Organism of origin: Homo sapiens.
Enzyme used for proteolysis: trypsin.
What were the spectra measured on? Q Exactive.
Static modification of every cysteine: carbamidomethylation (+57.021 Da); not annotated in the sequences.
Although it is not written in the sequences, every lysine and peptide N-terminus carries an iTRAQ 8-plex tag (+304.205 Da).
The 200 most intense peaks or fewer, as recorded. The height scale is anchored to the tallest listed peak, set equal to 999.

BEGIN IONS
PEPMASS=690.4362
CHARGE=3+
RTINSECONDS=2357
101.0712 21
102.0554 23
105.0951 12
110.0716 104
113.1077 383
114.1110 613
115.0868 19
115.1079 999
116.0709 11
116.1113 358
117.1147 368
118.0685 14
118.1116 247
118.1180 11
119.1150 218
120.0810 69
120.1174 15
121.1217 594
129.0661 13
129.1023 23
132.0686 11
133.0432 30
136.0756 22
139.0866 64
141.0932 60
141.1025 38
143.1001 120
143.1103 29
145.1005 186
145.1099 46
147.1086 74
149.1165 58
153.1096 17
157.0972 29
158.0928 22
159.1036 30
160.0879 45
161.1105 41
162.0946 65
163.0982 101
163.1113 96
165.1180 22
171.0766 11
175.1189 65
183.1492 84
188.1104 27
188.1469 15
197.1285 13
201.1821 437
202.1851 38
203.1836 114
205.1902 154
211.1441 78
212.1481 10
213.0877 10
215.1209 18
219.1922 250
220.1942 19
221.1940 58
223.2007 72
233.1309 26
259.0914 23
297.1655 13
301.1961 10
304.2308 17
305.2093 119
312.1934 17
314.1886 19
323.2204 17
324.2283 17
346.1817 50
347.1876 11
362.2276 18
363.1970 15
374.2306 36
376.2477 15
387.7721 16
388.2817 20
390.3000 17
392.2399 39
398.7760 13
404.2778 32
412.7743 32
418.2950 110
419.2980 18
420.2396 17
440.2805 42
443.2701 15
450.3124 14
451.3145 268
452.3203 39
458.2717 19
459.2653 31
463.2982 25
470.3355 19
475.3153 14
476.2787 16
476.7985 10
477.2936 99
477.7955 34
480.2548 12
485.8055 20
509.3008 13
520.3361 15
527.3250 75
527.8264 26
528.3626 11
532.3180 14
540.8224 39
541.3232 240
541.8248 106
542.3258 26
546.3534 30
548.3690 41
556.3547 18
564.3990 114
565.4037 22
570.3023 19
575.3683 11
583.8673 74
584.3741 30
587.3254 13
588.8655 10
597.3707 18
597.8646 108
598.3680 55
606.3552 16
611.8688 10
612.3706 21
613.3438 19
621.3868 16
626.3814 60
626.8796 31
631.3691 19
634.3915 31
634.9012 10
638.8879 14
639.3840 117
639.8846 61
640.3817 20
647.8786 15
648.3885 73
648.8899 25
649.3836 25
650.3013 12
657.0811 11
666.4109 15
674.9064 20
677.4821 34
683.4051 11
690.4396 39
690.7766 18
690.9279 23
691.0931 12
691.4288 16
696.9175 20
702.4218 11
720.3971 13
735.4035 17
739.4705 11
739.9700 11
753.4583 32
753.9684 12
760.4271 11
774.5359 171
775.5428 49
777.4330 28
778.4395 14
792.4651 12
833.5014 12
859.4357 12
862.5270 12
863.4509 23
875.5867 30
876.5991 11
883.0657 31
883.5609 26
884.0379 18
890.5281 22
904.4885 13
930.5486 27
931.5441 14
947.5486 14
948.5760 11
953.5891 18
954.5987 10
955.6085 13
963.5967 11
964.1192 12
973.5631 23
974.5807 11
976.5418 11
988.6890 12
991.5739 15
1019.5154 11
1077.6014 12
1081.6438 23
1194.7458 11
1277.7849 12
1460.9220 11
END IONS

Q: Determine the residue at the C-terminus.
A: Lysine, written K.

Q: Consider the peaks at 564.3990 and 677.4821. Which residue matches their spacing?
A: The separation is 113.0831, consistent with leucine or isoleucine (L/I) at residue mass 113.0841.

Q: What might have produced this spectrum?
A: SKEQLTPLIK, probability 99%

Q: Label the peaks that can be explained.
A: Imm-Q 101.07; Imm-E 102.06; tag reporter 113.11; tag reporter 114.11; tag reporter 115.11; tag reporter 116.11; tag reporter 117.11; tag reporter 118.11; tag reporter 118.12; tag reporter 119.12; tag reporter 120.12; tag reporter 121.12; tag ion 305.21; internal PLI 324.23; y(4)++ 387.77; b(1) 392.24; b(2)++ 412.77; y(1) 451.31; y(1) isotope 452.32; b(3)++ 477.29; b(3)++ isotope 477.80; b(4)-H2O++ 532.32; b(4)++ 541.32; b(4)++ isotope 541.82; b(4)++ 2nd isotope 542.33; y(2) 564.40; y(2) isotope 565.40; b(5)-H2O++ 588.87; b(5)++ 597.86; b(5)++ isotope 598.37; b(6)-H2O++ 639.38; b(6)-H2O++ isotope 639.88; b(6)-H2O++ 2nd isotope 640.38; b(6)++ 648.39; b(6)++ isotope 648.89; y(3) 677.48; precursor+++ 690.44; precursor+++ isotope 690.78; b(7)++ 696.92; b(8)++ 753.46; y(4) 774.54; y(4) isotope 775.54; y(5) 875.59; b(3) 953.59; b(3) isotope 954.60; b(4) 1081.64

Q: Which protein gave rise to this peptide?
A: Apolipoprotein A-II (APOA2, P02652), residues 68 to 77.

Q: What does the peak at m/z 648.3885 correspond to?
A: m/z 648.3885 is identified as b(6)++, representing the first 6 residues (SKEQLT), charge 2+.

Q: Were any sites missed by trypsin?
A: 1 altogether: after K2.

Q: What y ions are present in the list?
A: y1, y2, y3, y4 and y5.